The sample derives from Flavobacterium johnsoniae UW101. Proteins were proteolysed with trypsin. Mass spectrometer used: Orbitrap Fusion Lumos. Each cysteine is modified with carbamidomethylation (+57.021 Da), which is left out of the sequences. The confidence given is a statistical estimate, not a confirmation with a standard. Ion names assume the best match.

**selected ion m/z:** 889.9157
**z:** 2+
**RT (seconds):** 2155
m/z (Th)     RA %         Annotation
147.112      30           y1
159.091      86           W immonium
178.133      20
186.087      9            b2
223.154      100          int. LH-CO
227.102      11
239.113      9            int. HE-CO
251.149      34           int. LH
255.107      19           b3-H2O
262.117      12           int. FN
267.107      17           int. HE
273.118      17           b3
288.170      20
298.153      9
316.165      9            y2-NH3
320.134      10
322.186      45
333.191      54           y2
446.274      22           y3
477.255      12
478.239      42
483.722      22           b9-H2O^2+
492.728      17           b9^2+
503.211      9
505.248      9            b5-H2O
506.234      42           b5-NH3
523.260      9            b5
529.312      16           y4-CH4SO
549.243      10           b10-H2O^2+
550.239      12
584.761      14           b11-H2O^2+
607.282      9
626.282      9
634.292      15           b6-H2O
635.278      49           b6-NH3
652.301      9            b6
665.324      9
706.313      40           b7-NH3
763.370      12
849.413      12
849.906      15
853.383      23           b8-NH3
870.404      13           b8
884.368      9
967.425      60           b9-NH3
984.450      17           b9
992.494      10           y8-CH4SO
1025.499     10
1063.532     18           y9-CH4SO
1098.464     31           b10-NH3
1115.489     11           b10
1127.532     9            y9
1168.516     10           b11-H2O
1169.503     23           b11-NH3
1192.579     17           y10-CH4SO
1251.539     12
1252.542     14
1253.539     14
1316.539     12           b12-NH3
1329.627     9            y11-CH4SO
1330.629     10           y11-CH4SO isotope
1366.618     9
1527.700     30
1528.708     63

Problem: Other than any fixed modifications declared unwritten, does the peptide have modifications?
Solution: Yes. On the peptide: oxidation on M12.

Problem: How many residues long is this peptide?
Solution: 15 residues.

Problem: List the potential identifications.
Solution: QGSLHEAFNMAM[Oxidation]LWK
Confidence: high
Lower-ranked matches: none

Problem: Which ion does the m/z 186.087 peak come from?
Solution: The peak at m/z 186.087 is assigned to b2, which represents the first 2 residues (QG), charge 1+.

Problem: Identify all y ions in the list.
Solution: y1, y2, y3 and y9.

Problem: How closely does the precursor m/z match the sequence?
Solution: The error is -6.3 ppm, given a calculated m/z of 889.9213.